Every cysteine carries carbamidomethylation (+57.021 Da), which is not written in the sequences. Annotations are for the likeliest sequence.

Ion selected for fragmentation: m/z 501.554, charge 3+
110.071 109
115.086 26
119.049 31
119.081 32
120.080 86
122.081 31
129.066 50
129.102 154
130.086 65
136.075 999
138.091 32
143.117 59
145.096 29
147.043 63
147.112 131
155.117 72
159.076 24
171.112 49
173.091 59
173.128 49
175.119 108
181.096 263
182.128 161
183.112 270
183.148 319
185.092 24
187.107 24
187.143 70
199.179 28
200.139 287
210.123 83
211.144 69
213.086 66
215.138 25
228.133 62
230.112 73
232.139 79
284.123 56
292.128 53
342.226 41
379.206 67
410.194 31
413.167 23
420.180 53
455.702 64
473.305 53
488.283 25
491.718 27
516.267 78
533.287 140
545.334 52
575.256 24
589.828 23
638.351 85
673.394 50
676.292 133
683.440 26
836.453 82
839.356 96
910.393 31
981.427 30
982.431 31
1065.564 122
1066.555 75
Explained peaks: imm. H = 110.071 | imm. F = 120.080 | imm. Y = 136.075 | y1 = 175.119 | y2 = 232.139 | b2 = 292.128 | y3 = 379.206 | y6++ = 420.180 | y7++ = 455.702 | y4 = 516.267 | y5 = 676.292 | y6 = 839.356 | y7 = 910.393 | y8 = 981.427 | y8 isotope = 982.431
Best match: YQETAAYCHFGR, 99%
Modifications: only the fixed ones; Elemental formula: C66H91N19O20S; Calculated mass: 1501.6408 Da; Share of listed intensity explained: 35%; Bond coverage: 9 of 11; Observed mass: 1501.640 Da; Stretches of unproven order: Y1-Q2, E3-T4

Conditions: The sample: organism: marine phytoplankton community (marine metagenome); material: seawater particulate biomass on GFF filter; setting: coastal Antarctic surface ocean, shipboard incubation. Protease used: trypsin. Recorded on Orbitrap Fusion.